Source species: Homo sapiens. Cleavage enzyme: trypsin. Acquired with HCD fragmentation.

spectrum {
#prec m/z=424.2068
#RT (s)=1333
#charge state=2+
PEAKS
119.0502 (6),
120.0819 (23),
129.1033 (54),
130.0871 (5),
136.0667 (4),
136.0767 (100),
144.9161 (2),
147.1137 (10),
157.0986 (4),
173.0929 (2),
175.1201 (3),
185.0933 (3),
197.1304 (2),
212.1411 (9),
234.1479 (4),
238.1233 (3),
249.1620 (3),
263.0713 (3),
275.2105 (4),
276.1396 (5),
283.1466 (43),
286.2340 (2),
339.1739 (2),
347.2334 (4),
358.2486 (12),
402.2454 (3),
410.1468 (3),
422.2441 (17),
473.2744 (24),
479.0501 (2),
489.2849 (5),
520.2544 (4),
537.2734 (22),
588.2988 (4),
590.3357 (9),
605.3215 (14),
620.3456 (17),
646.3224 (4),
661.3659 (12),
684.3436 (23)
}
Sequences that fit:
- YFDM[Oxidation]KK (99%)
Formula: C39H58N8O11S; Calculated monoisotopic mass: 846.3946 Da; Precursor error: +5.3 ppm; Intensity explained: 77%; Backbone bonds with an ion: 5 of 5; Stretches of unproven order: none
Matched peaks: immonium Y at 136.08, y1-H2O at 129.10, a2 at 283.15, y4-CH4SO at 473.27, immonium F at 120.08, y5 at 684.34, y4 at 537.27, y5-CH4SO at 620.35, y3 at 422.24, y3-CH4SO at 358.25, y1 at 147.11, int M[Oxidation]K at 276.14, y1-NH3 at 130.09, y2 at 275.21, int DM[Oxidation] at 263.07